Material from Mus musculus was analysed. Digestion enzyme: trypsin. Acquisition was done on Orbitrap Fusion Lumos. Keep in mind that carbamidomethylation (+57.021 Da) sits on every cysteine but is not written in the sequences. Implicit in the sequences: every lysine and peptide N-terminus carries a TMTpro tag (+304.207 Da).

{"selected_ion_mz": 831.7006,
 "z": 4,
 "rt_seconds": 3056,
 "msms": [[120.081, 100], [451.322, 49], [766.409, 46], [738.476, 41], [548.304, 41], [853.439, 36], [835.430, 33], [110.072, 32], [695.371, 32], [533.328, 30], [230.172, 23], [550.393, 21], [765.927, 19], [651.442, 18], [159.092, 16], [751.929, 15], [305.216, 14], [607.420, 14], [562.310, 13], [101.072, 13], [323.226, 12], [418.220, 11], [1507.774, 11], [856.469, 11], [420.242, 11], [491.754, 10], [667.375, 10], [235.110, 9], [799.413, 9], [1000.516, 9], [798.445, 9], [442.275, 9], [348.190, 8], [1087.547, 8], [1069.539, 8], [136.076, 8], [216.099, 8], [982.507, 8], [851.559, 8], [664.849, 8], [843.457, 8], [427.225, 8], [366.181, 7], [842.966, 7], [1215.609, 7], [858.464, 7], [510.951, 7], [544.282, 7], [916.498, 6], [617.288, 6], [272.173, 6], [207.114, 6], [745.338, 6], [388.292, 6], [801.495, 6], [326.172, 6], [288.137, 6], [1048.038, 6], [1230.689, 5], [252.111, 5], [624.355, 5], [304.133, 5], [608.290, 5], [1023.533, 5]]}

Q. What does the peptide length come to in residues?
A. Residues: 23.

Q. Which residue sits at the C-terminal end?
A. Lysine [K].

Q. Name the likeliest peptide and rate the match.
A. DQFASFSQLTWLHLDHNQISTVK [0.99]

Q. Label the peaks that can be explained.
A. 101.072 = imm Q, 110.072 = imm H, 120.081 = imm F, 159.092 = imm W, 207.114 = SF-28 internal, 216.099 = SQ internal, 235.110 = SF internal, 252.111 = HN internal, 288.137 = TW internal, 305.216 = cleaved tag, 366.181 = HLD internal, 420.242 = b1, 451.322 = y1, 548.304 = b2, 550.393 = y2, 651.442 = y3, 667.375 = a3, 695.371 = b3, 738.476 = y4, 766.409 = b4, 798.445 = y11^2, 835.430 = b5-18, 851.559 = y5, 853.439 = b5, 982.507 = b6-18, 1000.516 = b6, 1069.539 = b7-18, 1087.547 = b7, 1215.609 = b8